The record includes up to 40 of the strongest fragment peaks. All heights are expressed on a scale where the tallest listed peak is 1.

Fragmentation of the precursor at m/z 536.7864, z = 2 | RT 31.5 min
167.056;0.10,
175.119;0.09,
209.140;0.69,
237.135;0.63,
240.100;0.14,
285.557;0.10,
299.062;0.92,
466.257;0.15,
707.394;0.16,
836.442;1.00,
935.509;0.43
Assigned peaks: 175.119 [y1] | 466.257 [y4] | 707.394 [y6] | 836.442 [y7] | 935.509 [y8] | 237.135 [b2] | 209.140 [a2]
First choice: HVEQLPGHR
ID confidence: 0.99
Formula: C46H73N17O13; Calculated monoisotopic mass: 1071.5574 Da; Mass error: +0.8 ppm; Explained intensity: 71%; Cleavages seen: 5 of 8; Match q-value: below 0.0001; Precursor neutral mass: 1071.558 Da; Order not shown by the fragments: Q4-L5, P6-H8

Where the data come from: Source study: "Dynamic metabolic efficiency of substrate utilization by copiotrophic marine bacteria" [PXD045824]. Species in the dataset: Alteromonas macleodii and Ruegeria pomeroyi DSS-3. Sample details: strain: DSS-3; material: cells; medium: acetate. Enzyme used for proteolysis: trypsin. Spectra from Orbitrap Fusion.